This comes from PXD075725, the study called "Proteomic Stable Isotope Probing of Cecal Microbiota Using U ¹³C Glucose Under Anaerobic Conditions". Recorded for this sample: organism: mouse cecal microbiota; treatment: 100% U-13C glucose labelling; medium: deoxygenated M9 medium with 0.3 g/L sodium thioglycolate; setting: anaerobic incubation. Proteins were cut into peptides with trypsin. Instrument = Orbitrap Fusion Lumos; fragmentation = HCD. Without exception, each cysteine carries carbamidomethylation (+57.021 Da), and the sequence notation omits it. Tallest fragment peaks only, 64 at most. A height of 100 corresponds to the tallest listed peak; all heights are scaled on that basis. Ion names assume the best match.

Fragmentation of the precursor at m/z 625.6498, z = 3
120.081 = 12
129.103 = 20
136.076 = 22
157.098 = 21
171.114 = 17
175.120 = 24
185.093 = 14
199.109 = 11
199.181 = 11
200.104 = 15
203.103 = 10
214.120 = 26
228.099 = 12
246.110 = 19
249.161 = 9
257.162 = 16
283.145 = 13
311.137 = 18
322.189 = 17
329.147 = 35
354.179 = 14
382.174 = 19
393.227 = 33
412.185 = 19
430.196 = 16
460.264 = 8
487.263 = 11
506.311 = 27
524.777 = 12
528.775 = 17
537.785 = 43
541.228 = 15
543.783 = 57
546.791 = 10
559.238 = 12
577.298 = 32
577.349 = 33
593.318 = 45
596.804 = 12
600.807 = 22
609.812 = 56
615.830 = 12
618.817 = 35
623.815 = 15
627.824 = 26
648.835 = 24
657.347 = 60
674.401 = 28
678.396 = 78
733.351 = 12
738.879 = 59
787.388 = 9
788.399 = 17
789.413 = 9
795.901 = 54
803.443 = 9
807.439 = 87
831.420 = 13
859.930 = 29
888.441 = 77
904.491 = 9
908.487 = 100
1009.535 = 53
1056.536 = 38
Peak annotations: 129.103 [a2], 136.076 [immonium Y], 157.098 [b2], 175.120 [y1], 214.120 [b3], 382.174 [b5-17], 460.264 [y3], 543.783 [y9^2], 593.318 [y10^2], 648.835 [y11-17^2], 657.347 [y11^2], 738.879 [y12^2], 787.388 [y13-17^2], 795.901 [y13^2], 831.420 [y14^2], 859.930 [y15^2], 888.441 [y16^2]
Peptide: VGGANYQVPVEVSDERR
Confidence in the match: 99%
Alternative assignments: nothing close
Intensity explained: 33% | Precursor neutral mass: 1873.928 Da | Residues the ladder does not order: P9-D14, E15-R16
Probably co-isolated: SGTTTEPALAFR, 2+, precursor 625.82. Ions: 246.110 [b3], 322.189 [y2], 393.227 [y3], 506.311 [y4], 577.349 [y5], 674.401 [y6], 803.443 [y7], 904.491 [y8]